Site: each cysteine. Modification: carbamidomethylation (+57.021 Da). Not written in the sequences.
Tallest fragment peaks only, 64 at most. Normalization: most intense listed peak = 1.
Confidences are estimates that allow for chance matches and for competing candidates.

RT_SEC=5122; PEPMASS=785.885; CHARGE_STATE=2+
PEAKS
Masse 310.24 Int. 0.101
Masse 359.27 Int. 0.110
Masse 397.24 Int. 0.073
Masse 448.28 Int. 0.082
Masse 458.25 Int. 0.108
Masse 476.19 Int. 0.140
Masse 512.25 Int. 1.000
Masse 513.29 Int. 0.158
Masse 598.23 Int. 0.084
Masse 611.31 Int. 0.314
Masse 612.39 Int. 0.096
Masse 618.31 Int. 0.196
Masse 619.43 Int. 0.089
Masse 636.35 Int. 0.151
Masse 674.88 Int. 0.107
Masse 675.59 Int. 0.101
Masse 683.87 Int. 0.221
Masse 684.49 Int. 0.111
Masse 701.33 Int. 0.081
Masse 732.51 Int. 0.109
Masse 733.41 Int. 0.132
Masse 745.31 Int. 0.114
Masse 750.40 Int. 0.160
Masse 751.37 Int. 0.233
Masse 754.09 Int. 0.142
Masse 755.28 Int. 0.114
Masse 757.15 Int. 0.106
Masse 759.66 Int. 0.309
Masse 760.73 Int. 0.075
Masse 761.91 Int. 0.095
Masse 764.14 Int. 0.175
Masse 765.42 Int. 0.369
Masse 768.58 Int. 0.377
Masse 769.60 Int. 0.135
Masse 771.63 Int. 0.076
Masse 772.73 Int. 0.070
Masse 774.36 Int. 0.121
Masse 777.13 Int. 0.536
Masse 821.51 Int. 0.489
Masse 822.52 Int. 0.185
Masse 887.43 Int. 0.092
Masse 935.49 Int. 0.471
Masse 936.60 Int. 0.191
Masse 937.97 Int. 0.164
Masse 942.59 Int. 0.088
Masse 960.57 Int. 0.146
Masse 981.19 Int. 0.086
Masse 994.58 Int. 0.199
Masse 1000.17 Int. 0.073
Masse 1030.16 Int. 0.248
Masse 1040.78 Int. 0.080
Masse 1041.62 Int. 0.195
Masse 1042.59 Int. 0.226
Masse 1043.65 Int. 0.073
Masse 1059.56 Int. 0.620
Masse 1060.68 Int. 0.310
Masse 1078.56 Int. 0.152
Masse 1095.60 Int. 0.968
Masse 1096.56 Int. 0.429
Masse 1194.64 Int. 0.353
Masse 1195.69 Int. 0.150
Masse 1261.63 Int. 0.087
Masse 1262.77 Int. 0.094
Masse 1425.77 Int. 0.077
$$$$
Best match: GFTAVCNPLVN[Deamidated]SYK
ID confidence: 98%
Modified residues: deamidation on N11
Formula: C70H107N17O22S
Calculated mass: 1569.7497 Da
Intensity explained: 68%
Bonds covered: 9 of 13
Observed mass: 1569.755 Da
Labelled peaks: [(310.24, "y2"), (359.27, "b4-18"), (397.24, "y3"), (448.28, "a5"), (458.25, "b5-18"), (476.19, "b5"), (512.25, "y4"), (513.29, "y4 M+1"), (611.31, "y5"), (612.39, "y5 M+1"), (618.31, "b6-18"), (619.43, "b6-18 M+1"), (636.35, "b6"), (683.87, "y12^2"), (733.41, "b7-17"), (750.40, "b7"), (777.13, "precursor-18^2"), (821.51, "y7"), (822.52, "y7 M+1"), (935.49, "y8"), (936.60, "y8 M+1"), (942.59, "b9-18"), (960.57, "b9"), (1041.62, "b10-18"), (1042.59, "b10-17"), (1043.65, "b10-17 M+1"), (1059.56, "b10"), (1060.68, "b10 M+1"), (1078.56, "y9-17"), (1095.60, "y9"), (1096.56, "y9 M+1"), (1194.64, "y10"), (1195.69, "y10 M+1"), (1261.63, "b12")]

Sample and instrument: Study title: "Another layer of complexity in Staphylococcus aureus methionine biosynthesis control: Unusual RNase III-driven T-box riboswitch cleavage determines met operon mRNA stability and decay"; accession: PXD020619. The sample comes from Staphylococcus aureus subsp. aureus str. Newman. Experimental condition: strain: Newman; material: cells; medium: chemically defined medium without methionine; treatment: methionine addition after methionine deprivation; dose: 10 mM methionine; time: 60 min after methionine addition; method: Orbitrap Elite, label-free. Digestion enzyme: trypsin. Fragmentation = CID. Expect fragment mass errors of up to 0.5 m/z.